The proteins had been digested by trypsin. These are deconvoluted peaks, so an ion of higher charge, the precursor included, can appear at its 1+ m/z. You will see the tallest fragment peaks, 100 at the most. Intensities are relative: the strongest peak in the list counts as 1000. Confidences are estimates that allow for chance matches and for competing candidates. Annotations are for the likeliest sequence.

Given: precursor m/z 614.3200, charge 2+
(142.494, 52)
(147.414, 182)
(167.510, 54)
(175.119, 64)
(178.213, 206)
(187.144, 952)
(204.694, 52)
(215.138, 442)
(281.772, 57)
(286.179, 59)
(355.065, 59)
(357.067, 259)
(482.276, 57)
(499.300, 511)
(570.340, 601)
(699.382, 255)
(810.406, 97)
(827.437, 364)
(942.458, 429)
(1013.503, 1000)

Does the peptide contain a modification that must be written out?
No modifications to list.

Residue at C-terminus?
Arginine, symbol R.

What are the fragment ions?
175.119,y1
187.144,a2
215.138,b2
286.179,b3
482.276,y4-NH3
499.300,y4
570.340,y5
699.382,y6
810.406,y7-NH3
827.437,y7
942.458,y8
1013.503,y9

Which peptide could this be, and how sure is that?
{"TLADQEAPINR": "high"}

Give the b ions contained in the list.
b2 and b3.

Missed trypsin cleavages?
None present.

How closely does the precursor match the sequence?
Compared with the calculated m/z (614.3200), the error amounts to -0.1 ppm.

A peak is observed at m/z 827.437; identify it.
m/z 827.437 = y7; the last 7 residues (QEAPINR), charge 1+.